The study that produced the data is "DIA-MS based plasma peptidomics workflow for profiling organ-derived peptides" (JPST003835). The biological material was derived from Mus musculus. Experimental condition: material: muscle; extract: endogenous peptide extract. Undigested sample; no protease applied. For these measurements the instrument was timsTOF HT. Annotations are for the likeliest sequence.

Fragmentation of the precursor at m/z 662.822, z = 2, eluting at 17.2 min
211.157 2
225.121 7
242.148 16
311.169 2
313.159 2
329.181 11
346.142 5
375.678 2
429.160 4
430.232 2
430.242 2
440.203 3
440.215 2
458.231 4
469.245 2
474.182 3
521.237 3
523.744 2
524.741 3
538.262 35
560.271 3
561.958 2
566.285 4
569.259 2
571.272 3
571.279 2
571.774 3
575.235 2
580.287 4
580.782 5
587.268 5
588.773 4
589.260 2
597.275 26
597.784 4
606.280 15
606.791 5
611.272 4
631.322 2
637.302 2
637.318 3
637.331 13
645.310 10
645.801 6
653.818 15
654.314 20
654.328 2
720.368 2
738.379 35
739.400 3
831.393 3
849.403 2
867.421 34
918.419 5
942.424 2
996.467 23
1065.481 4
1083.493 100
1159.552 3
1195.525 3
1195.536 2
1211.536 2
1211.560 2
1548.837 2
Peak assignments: 538.262 -> y4 | 637.331 -> y5 +V | 738.379 -> y6 +T | 867.421 -> y7 +E | 996.467 -> y8 +E | 1083.493 -> y9 +S | 1211.560 -> y10 +Q | 606.280 -> y10 2+ | 242.148 -> b2 +LQ | 329.181 -> b3 +S | 458.231 -> b4 +E | 587.268 -> b5 +E | 1159.552 -> b10 | 580.287 -> b10 2+ | 521.237 -> y4-NH3 | 720.368 -> y6-H2O | 849.403 -> y7-H2O | 1065.481 -> y9-H2O | 597.275 -> y10-H2O 2+ | 225.121 -> b2-NH3 | 311.169 -> b3-H2O | 440.215 -> b4-H2O | 569.259 -> b5-H2O | 571.279 -> b10-H2O 2+ | 571.774 -> b10-NH3 2+ | 430.232 -> a4 | 653.818 -> precursor-H2O 2+ | 654.314 -> precursor-NH3 2+ | 474.182 -> int. QSEE
Possible sequences:
#1 LQSEETVRESF, confident, 99%
Mods: none | Backbone bonds with an ion: 8 of 10 | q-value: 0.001 | Source protein: Seminal vesicle secretory protein 4 (Svs4, P18419) | Residues whose order the peaks leave open: R8-S10